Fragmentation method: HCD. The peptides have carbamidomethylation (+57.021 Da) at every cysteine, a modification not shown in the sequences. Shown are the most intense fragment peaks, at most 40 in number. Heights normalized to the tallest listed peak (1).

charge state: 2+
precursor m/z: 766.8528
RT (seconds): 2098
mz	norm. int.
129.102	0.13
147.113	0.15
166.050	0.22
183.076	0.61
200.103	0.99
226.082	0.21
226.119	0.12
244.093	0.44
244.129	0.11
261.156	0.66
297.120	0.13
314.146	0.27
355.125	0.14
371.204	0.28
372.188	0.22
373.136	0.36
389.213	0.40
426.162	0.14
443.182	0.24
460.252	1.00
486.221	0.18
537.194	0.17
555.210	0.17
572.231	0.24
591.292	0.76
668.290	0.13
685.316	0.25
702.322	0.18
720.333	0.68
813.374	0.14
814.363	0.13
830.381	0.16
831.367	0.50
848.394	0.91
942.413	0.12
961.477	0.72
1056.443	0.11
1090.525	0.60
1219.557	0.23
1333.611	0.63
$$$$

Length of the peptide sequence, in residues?
13 amino acid residues.

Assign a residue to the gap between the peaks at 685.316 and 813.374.
Spacing 128.058 -> glutamine (Q), residue mass 128.059.

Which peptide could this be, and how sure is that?
AQNEEIQEMAQNK
Assignment confidence: 99%

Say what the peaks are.
147.113 [y1+], 261.156 [y2+], 389.213 [y3+], 460.252 [y4+], 591.292 [y5+], 720.333 [y6+], 848.394 [y7+], 961.477 [y8+], 1090.525 [y9+], 1219.557 [y10+], 1333.611 [y11+], 200.103 [b2+], 314.146 [b3+], 572.231 [b5+], 685.316 [b6+], 813.374 [b7+], 942.413 [b8+], 129.102 [y1-H2O+], 244.129 [y2-NH3+], 371.204 [y3-H2O+], 372.188 [y3-NH3+], 702.322 [y6-H2O+], 830.381 [y7-H2O+], 831.367 [y7-NH3+], 183.076 [b2-NH3+], 297.120 [b3-NH3+], 426.162 [b4-NH3+], 555.210 [b5-NH3+], 668.290 [b6-NH3+], 226.082 [NE-H2O internal], 244.093 [NE internal], 355.125 [NEE-H2O internal], 373.136 [NEE internal], 486.221 [NEEI internal]

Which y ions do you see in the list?
y1, y2, y3, y4, y5, y6, y7, y8, y9, y10 and y11.

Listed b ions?
b2, b3, b5, b6, b7 and b8.